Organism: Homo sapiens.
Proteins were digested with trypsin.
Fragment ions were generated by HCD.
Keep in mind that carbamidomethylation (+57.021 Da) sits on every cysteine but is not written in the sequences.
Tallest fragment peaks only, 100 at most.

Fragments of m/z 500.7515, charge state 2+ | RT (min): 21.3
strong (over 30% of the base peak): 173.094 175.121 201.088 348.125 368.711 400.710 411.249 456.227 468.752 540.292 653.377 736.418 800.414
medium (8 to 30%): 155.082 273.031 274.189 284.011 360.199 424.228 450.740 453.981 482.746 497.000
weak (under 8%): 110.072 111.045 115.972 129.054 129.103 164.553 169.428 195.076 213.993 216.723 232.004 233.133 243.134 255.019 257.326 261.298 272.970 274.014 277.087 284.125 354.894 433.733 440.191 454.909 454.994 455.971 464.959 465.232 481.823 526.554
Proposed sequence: AEM(+15.99)LEHVR
Certainty: 0.99
Not ruled out: nothing close
Calculated monoisotopic mass: 999.4808 Da; Backbone bonds with an ion: 7 of 7; Species: Homo sapiens; Stretches of unproven order: none
Ion assignments:
immonium H	110.072
a2+	173.094
y1+	175.121
b2+	201.088
internal-LE	243.134
y2+	274.189
internal-EM(+15.99)	277.087
b3-CH4SO+	284.125
b3+	348.125
y6-CH4SO++	368.711
y6++	400.710
y3+	411.249
y7-H2O++	456.227
y7++	465.232
prec-CH4SO++	468.752
y4+	540.292
y5+	653.377
y6-CH4SO+	736.418
y6+	800.414